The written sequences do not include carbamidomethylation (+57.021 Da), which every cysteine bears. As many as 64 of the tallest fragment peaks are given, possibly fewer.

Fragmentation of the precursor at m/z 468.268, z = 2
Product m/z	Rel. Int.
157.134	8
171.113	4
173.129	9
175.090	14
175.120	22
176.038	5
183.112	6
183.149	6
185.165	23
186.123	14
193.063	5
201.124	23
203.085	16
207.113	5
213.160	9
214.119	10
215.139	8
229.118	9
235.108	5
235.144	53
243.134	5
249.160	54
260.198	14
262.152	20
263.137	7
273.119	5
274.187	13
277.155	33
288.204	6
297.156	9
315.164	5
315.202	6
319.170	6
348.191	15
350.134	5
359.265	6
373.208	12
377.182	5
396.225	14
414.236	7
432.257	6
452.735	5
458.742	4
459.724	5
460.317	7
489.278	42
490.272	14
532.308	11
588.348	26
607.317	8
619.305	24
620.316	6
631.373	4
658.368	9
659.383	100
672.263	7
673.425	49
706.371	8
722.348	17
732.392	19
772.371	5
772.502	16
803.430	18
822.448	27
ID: IYAVGLSGR
How sure: 99%
Chemical formula: C42H70N12O12
Calculated mass: 934.5236 Da
Explained intensity: 36%
Protein match: Acetylglutamate kinase (argB, O67848)
Protein positions: 120-128
Species: Aquifex aeolicus
Measured neutral mass: 934.521 Da
Order taken from the database: S7-G8
Explained peaks: {"175.120": "y1", "249.160": "a2", "277.155": "b2", "315.164": "internal GLSG", "319.170": "y3", "348.191": "b3", "432.257": "y4", "489.278": "y5", "588.348": "y6", "659.383": "y7", "822.448": "y8"}

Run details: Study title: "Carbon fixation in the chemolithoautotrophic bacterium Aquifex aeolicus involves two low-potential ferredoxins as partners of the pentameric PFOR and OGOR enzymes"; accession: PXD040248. The material is from Aquifex aeolicus. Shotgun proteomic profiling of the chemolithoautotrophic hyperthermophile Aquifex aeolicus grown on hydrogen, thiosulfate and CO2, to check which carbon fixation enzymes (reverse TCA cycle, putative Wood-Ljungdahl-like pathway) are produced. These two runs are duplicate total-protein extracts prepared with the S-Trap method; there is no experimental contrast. Conditions of this sample: strain: VF5; material: cells; medium: SME mineral medium with thiosulfate under H2/CO2; time: late exponential phase; extract: total protein extract (5% SDS), S-Trap digestion. The protein sample was treated with trypsin for digestion. Acquired on Q Exactive with HCD.